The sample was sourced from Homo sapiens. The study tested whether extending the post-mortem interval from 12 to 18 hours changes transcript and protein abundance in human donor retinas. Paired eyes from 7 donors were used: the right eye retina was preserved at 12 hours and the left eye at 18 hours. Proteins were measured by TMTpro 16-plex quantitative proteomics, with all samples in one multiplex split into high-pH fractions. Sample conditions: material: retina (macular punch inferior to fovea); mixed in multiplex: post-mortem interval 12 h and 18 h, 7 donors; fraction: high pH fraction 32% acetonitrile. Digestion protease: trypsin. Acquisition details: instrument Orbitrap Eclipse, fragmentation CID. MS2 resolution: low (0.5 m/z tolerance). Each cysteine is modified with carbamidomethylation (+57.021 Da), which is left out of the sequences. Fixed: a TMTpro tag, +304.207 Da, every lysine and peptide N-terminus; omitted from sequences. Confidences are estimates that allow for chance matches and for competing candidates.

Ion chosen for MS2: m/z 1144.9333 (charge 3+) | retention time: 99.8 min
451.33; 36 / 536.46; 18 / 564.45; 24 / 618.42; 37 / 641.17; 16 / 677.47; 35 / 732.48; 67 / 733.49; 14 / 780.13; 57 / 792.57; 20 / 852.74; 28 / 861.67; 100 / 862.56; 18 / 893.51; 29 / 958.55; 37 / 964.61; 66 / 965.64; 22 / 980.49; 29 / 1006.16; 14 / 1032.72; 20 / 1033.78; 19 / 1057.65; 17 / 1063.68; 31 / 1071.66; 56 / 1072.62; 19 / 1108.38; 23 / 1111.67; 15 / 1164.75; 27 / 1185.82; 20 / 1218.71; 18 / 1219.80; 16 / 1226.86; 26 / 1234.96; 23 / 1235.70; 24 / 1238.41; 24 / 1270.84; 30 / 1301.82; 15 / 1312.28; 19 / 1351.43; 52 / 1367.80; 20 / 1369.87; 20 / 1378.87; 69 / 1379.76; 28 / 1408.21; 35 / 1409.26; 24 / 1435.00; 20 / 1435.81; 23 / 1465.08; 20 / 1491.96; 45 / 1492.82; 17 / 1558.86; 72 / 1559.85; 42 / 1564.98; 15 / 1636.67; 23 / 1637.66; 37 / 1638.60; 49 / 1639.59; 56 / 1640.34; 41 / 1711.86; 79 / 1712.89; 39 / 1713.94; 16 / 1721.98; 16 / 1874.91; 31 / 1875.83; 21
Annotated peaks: y1 at 451.33 | y2 at 564.45 | y3 at 677.47 | y4 at 792.57 | y5 at 893.51 | y6 at 964.61 | y7 at 1063.68 | y8 at 1164.75 | y9 at 1301.82 | y11 at 1558.86 | y11++ at 780.13 | y12 at 1721.98 | y12++ at 861.67 | y16++ at 1108.38 | y18++ at 1238.41 | y20++ at 1351.43 | y21++ at 1408.21 | y22++ at 1465.08 | b3 at 618.42 | b4 at 732.48 | b6 at 958.55 | b7 at 1071.66 | b7++ at 536.46 | b8 at 1218.71 | b12 at 1711.86 | b13 at 1874.91 | b17++ at 1185.82 | b18++ at 1234.96 | b19++ at 1270.84 | b23++ at 1491.96 | b15-H2O++ at 1057.65 | b20-H2O++ at 1312.28 | b21-H2O++ at 1369.87 | b21++ or b9 at 1378.87 | b4 isotope at 733.49 | y6 isotope at 965.64 | b7 isotope at 1072.62 | b8 isotope at 1219.80 | y11 isotope at 1559.85 | b12 isotope at 1712.89 | b13 isotope at 1875.83
Candidate sequences:
- SLINPEIFCFADYPCHTVATDILK 0.99
Formula: C144[13C]14H244N32[15N]4O44S2
Precursor mass error: +0.8 ppm
Intensity explained: 71%
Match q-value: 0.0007
Protein match: CCR4-NOT transcription complex subunit 1 (CNOT1, A5YKK6)
Residues: 412-435
Taxon: Homo sapiens
Termini: one end was not made by the enzyme